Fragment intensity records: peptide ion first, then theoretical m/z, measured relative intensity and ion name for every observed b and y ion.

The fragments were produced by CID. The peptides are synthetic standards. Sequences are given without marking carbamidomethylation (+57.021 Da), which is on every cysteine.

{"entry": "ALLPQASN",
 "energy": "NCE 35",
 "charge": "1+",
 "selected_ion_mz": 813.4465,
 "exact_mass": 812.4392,
 "mz": [516.241, 523.324, 594.361, 629.325, 681.393],
 "int": [100, 3, 18, 16, 20],
 "assignment": ["y5", "b5", "b6", "y6", "b7"]}

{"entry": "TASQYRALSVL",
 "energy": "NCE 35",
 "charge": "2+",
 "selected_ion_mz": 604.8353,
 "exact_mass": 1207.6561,
 "mz": [231.170, 260.124, 318.202, 388.183, 389.696, 431.286, 446.238, 475.277, 489.754, 502.324, 518.793, 539.288, 551.246, 554.311, 658.425, 707.347, 778.384, 821.488, 891.468, 949.547, 978.500, 1036.579, 1077.569],
 "int": [12, 2, 16, 2, 2, 4, 6, 3, 14, 6, 24, 100, 4, 1, 8, 12, 7, 11, 71, 7, 32, 12, 9],
 "assignment": ["y2", "b3", "y3", "b4", "b7²⁺", "y4", "b8²⁺", "y8²⁺", "b9²⁺", "y5", "y9²⁺", "b10²⁺", "b5", "y10²⁺", "y6", "b6", "b7", "y7", "b8", "y8", "b9", "y9", "b10"]}

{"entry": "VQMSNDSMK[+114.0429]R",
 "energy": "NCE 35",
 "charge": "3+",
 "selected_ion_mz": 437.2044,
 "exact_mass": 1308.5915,
 "mz": [175.119, 228.134, 274.652, 318.168, 359.175, 375.682, 417.257, 476.219, 541.740, 548.297, 560.250, 605.769, 635.329, 675.277, 750.356, 762.309],
 "int": [2, 13, 1, 6, 4, 2, 9, 10, 100, 8, 1, 5, 4, 4, 1, 1],
 "assignment": ["y1", "b2", "y3²⁺", "y4²⁺", "b3", "y5²⁺", "y2", "y7²⁺", "y8²⁺", "y3", "b5", "y9²⁺", "y4", "b6", "y5", "b7"]}

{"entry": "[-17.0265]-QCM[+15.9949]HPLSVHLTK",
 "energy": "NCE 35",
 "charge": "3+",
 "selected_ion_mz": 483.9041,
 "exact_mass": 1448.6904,
 "mz": [147.113, 181.126, 248.160, 249.655, 272.070, 299.190, 327.112, 342.706, 361.245, 383.654, 399.248, 419.105, 427.170, 447.774, 476.704, 498.303, 516.303, 545.234, 556.164, 589.821, 597.372, 601.776, 652.300, 653.217, 669.836, 684.404, 766.301, 797.488, 853.333, 894.541, 952.402],
 "int": [7, 3, 13, 19, 18, 6, 3, 17, 23, 7, 13, 14, 18, 100, 1, 34, 43, 38, 54, 34, 17, 13, 28, 15, 2, 51, 16, 8, 8, 13, 6],
 "assignment": ["y1", "y3²⁺", "y2", "y4²⁺", "b2", "y5²⁺", "b5²⁺", "y6²⁺", "y3", "b6²⁺", "y7²⁺", "b3", "b7²⁺", "y8²⁺", "b8²⁺", "y4", "y9²⁺", "b9²⁺", "b4", "y10²⁺", "y5", "b10²⁺", "b11²⁺", "b5", "y11²⁺", "y6", "b6", "y7", "b7", "y8", "b8"]}

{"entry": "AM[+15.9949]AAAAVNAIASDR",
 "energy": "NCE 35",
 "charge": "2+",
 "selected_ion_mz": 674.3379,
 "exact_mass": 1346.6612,
 "mz": [219.080, 290.146, 361.154, 373.693, 377.178, 423.227, 432.191, 448.215, 458.746, 494.265, 503.228, 529.783, 561.299, 565.302, 602.297, 632.336, 638.819, 716.340, 746.379, 787.377, 845.448, 900.461, 916.485, 971.498, 987.522, 1058.530, 1129.596, 1173.557],
 "int": [13, 30, 26, 6, 40, 4, 38, 77, 9, 9, 47, 17, 47, 19, 70, 38, 30, 26, 96, 32, 87, 55, 100, 34, 100, 47, 53, 4],
 "assignment": ["b2", "y2", "b4", "y7²⁺", "y3", "y8²⁺", "b5", "y4", "y9²⁺", "y10²⁺", "b6", "y11²⁺", "y5", "y12²⁺", "b7", "y6", "y13²⁺", "b8", "y7", "b9", "y8", "b10", "y9", "b11", "y10", "b12", "y12", "b13"]}

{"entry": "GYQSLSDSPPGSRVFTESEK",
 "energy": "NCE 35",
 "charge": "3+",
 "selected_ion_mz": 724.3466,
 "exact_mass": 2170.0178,
 "mz": [349.151, 436.183, 549.267, 593.278, 618.815, 636.299, 666.813, 667.341, 710.857, 716.347, 751.326, 768.370, 789.881, 811.886, 838.358, 839.415, 840.405, 868.429, 911.945, 935.411, 948.442, 975.974],
 "int": [3, 3, 11, 1, 4, 5, 1, 32, 18, 3, 2, 20, 1, 100, 6, 4, 1, 18, 39, 1, 2, 8],
 "assignment": ["b3", "b4", "b5", "y5", "y11²⁺", "b6", "b13²⁺", "y12²⁺", "y13²⁺", "b14²⁺", "b7", "y14²⁺", "b15²⁺", "y15²⁺", "b8", "y7", "b16²⁺", "y16²⁺", "y17²⁺", "b9", "b18²⁺", "y18²⁺"]}

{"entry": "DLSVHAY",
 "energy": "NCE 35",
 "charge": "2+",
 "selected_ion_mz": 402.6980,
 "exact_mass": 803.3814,
 "mz": [182.081, 229.118, 253.118, 288.642, 312.161, 316.150, 345.184, 390.177, 489.246, 552.278, 576.278, 623.315],
 "int": [6, 35, 1, 1, 1, 7, 1, 5, 13, 2, 100, 6],
 "assignment": ["y1", "b2", "y2", "y5²⁺", "b6²⁺", "b3", "y6²⁺", "y3", "y4", "b5", "y5", "b6"]}

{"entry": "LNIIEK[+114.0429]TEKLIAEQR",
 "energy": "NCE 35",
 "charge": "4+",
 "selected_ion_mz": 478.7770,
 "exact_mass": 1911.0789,
 "mz": [175.119, 216.614, 228.134, 252.132, 286.512, 303.178, 308.674, 341.218, 363.208, 365.216, 413.245, 429.264, 432.220, 432.922, 443.921, 454.302, 463.769, 470.617, 486.935, 493.785, 503.257, 524.630, 528.290, 537.310, 544.309, 562.325, 579.996, 583.345, 592.338, 600.339, 616.341, 648.880, 665.378, 705.422, 729.425, 740.940, 786.441, 825.483, 842.983],
 "int": [2, 2, 34, 13, 3, 17, 8, 17, 2, 3, 10, 8, 35, 13, 31, 9, 2, 80, 4, 15, 78, 44, 5, 7, 43, 100, 4, 9, 16, 42, 12, 41, 7, 17, 11, 3, 10, 2, 5],
 "assignment": ["y1", "y3²⁺", "b2", "y4²⁺", "y7³⁺", "y2", "y5²⁺", "b3", "y9³⁺", "y6²⁺", "b6²⁺", "y7²⁺", "y3", "b10³⁺", "y10³⁺", "b4", "b7²⁺", "b11³⁺", "y11³⁺", "y8²⁺", "y4", "y12³⁺", "b8²⁺", "b13³⁺", "y9²⁺", "y13³⁺", "b14³⁺", "b5", "b9²⁺", "y14³⁺", "y5", "b10²⁺", "y10²⁺", "b11²⁺", "y6", "b12²⁺", "y12²⁺", "b6", "y13²⁺"]}

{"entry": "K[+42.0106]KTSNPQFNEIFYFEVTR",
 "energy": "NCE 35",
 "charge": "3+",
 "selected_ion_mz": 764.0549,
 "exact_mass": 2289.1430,
 "mz": [244.147, 276.167, 299.208, 349.695, 375.235, 400.255, 407.708, 413.725, 481.243, 487.287, 504.278, 537.785, 544.280, 601.330, 602.306, 608.801, 651.346, 659.327, 665.344, 698.383, 732.862, 738.878, 796.891, 814.409, 820.409, 826.442, 845.417, 893.944, 902.439, 945.955, 958.465, 961.478, 973.510, 996.479, 1007.999, 1058.523, 1060.526, 1074.562, 1087.553, 1203.604, 1216.596, 1317.647, 1329.680, 1464.716],
 "int": [1, 7, 3, 2, 9, 3, 1, 5, 4, 15, 21, 2, 13, 31, 9, 58, 60, 5, 89, 7, 13, 28, 4, 49, 28, 10, 33, 19, 4, 3, 21, 100, 10, 3, 20, 18, 2, 31, 4, 7, 4, 8, 4, 4],
 "assignment": ["b4²⁺", "y2", "b2", "b6²⁺", "y3", "b3", "y6²⁺", "b7²⁺", "y7²⁺", "b4", "y4", "y8²⁺", "b9²⁺", "b5", "y9²⁺", "b10²⁺", "y5", "y10²⁺", "b11²⁺", "b6", "y11²⁺", "b12²⁺", "y12²⁺", "y6", "b13²⁺", "b7", "y13²⁺", "b14²⁺", "y14²⁺", "y15²⁺", "b15²⁺", "y7", "b8", "y16²⁺", "b16²⁺", "b17²⁺", "y17²⁺", "y8", "b9", "y9", "b10", "y10", "b11", "y11"]}